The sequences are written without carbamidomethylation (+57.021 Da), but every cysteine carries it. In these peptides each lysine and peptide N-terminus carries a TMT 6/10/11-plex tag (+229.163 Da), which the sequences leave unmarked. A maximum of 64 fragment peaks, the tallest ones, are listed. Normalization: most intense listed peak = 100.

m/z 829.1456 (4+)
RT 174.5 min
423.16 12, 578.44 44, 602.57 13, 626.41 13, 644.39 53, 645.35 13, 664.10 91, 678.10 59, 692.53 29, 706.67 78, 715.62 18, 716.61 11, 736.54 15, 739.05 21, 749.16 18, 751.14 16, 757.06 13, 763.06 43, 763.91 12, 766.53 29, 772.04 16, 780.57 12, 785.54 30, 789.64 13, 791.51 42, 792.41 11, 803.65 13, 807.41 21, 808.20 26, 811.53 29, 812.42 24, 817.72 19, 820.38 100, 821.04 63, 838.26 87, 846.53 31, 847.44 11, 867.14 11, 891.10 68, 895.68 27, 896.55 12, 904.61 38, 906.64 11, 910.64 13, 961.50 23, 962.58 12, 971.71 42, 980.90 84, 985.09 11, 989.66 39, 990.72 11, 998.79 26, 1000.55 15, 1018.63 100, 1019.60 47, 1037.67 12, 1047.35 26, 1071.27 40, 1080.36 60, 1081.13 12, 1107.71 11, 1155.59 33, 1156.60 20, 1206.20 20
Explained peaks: 644.39 [y_5], 846.53 [y_7], 961.50 [y_8], 1018.63 [y_9], 1155.59 [y_10], 578.44 [y_10²⁺], 739.05 [y_13²⁺], 789.64 [y_14²⁺], 838.26 [y_15²⁺], 895.68 [y_16²⁺], 980.90 [y_18²⁺], 692.53 [b_3], 791.51 [b_4], 904.61 [b_5], 678.10 [b_9²⁺], 706.67 [b_10²⁺], 763.06 [b_11²⁺], 820.38 [b_12²⁺], 998.79 [b_16²⁺], 1080.36 [b_17²⁺], 891.10 [b_22³⁺], 626.41 [y_5-H2O], 1000.55 [y_9-H2O], 910.64 [b_14-H2O²⁺], 1071.27 [b_17-H2O²⁺], 645.35 [y_5 M+1], 792.41 [b_4 M+1], 847.44 [y_7 M+1], 962.58 [y_8 M+1], 1019.60 [y_9 M+1], 1156.60 [y_10 M+1]
First choice: FWEVISD(-18.01)EHGIDPTGTYHGDSDLQLDR (prob. 35%) or FWEVIS(-18.01)DEHGIDPTGTYHGDSDLQLDR (prob. 30%) or FWEVISDE(-18.01)HGIDPTGTYHGDSDLQLDR (prob. 20%)
Too few site-determining ions to place the modification firmly.
Protein match: Tubulin beta chain (TUBB, P07437)
Position in protein: 20-46
Taxon: Homo sapiens

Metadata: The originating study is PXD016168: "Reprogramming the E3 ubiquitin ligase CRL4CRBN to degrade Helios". Biological source: Homo sapiens. The sample: run type: fraction series; strain: Jurkat; material: cells; health: T-cell acute lymphoblastic leukemia cell line; time: 4 hours; tmt channels: vehicle (DMSO) x3, ALV1 1 µM, ALV2 1 µM; fraction: 21. Digestion was done with trypsin. Fragmentation: CID; instrument: Orbitrap Fusion Lumos. Fragments were measured at unit resolution, so match them within 0.5 m/z.